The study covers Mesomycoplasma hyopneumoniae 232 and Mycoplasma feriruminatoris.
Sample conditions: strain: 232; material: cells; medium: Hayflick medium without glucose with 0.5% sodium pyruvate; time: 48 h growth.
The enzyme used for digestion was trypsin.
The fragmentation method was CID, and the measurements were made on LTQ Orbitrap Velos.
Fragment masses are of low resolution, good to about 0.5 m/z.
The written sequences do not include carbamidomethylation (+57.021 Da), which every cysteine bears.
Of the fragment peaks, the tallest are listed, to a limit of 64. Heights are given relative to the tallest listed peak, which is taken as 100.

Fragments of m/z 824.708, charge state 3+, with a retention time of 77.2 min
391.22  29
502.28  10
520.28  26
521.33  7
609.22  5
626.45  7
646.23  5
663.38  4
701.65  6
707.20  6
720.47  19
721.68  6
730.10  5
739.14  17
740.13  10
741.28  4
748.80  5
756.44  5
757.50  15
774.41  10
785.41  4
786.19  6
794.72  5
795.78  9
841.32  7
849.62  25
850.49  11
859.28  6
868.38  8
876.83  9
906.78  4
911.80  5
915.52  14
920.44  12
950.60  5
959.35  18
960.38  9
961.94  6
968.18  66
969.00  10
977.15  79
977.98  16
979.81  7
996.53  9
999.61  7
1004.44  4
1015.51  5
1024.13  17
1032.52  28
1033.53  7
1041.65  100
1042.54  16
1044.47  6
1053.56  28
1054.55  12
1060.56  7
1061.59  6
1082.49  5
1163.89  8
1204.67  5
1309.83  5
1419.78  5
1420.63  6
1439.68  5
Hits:
1) TNNGQQMGQTGSSQGFESLEPFK | 99%
Modifications: none
Molecular formula: C103H158N30O39S
Monoisotopic mass: 2471.1023 Da
Explained intensity: 70%
Bond coverage: 13 of 22
Taxon: Mesomycoplasma hyopneumoniae
Neutral mass: 2471.102 Da
Order not fixed by the main ion series: T1-Q6, G8-Q9, G11-S12, P21-K23
Assignments: b20 2+ = 1041.65; b19 2+ = 977.15; b19-H2O 2+ = 968.18; y3 = 391.22; y9 = 1053.56; a10 or b20-H2O 2+ = 1032.52; y4 = 520.28; y7 = 849.62; y6 = 720.47; b9 = 959.35; b15 2+ = 739.14; y14 2+ = 757.50; y17 2+ = 915.52; y9 iso1 = 1054.55; b18 2+ = 920.44; y7 iso1 = 850.49; y4-H2O = 502.28; b7 = 774.41; b17 2+ = 876.83; b9 iso1 = 960.38; y8 = 996.53; b10 = 1060.56; y4 iso1 = 521.33; b10 iso1 = 1061.59; b13 2+ = 646.23; b7-H2O = 756.44; b12 = 1204.67